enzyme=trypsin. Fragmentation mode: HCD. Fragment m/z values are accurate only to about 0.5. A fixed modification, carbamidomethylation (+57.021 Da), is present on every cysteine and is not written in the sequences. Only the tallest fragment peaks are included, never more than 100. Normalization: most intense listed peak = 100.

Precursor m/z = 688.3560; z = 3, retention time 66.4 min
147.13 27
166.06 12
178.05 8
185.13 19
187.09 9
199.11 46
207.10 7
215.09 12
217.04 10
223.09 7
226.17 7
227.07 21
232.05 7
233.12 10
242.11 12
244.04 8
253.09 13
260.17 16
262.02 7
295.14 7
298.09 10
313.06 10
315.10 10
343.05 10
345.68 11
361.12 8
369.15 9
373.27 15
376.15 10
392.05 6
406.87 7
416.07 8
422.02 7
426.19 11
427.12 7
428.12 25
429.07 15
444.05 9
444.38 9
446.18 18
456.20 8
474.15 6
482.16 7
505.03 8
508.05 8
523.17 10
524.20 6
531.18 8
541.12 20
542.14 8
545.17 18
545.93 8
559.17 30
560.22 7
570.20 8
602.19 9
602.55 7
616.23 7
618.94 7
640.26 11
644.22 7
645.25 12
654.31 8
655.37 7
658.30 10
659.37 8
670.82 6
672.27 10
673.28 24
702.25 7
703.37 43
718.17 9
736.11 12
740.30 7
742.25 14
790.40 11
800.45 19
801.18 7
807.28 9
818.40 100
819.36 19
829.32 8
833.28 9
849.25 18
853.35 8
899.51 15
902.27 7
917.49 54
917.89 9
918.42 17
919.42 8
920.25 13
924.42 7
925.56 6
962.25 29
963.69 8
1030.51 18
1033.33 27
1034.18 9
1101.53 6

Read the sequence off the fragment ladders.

From precursor m/z 688.3560 and charge 3+, the neutral mass comes to 2062.046 Da.

The y ions, taken from the C-terminus, build up from water plus a proton (19.018):
y1 147.13: +128.11 = K/Q
y2 260.17: +113.04 = L/I
y3 373.27: +113.10 = L/I
y4 444.38: +71.11 = A
y5 545.17: +100.79 = T
y6 602.19: +57.02 = G
y7 703.37: +101.18 = T
y8 818.40: +115.03 = D
y9 917.49: +99.09 = V
y10 1030.51: +113.02 = L/I
y11 1101.53: +71.02 = A
Delta (MH+ - last y): 961.52 = residues not identified by this step

b ladder, starting at 1.007 for a proton, read from the N-terminus:
b2 227.07: +226.06 = a mass that would fit E + P, or L/I + L/I
b3 298.09: +71.02 = A
b5 559.17: +261.08 = a mass that would fit C(+57.02) + T, or F + N, or M(+15.99) + N
b6 616.23: +57.06 = G
b7 673.28: +57.05 = G
b8 833.28: +160.00 = C(+57.02)
b9 962.25: +128.97 = E
b10 1033.33: +71.08 = A

Combined: (226.06 Da)A(261.08 Da)GGCEALVDTGTALL(K/Q). These steps give only the mass of each gap. L is written for L/I.

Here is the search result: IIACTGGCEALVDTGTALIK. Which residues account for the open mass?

226.06: II, 226.168 by calculation
261.08: C[Carbamidomethyl]T, 261.078 by calculation
Calculated mass 2062.044 Da; observed 2062.046 Da.

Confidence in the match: 99%
Matched peaks:
ion	m/z
y8	818.40
y9	917.49
a2	199.11
y7	703.37
b5	559.17
b9	962.25
b10	1033.33
y1	147.13
b7	673.28
b2	227.07
y8 isotope	819.36
y10	1030.51
y5	545.17
y2	260.17
y3	373.27
a7	645.25
y2-H2O	242.11
b3	298.09
b8	833.28
y4	444.38
b10 isotope	1034.18
y6	602.19
y3^2	187.09
b5 isotope	560.22
b6	616.23
y11	1101.53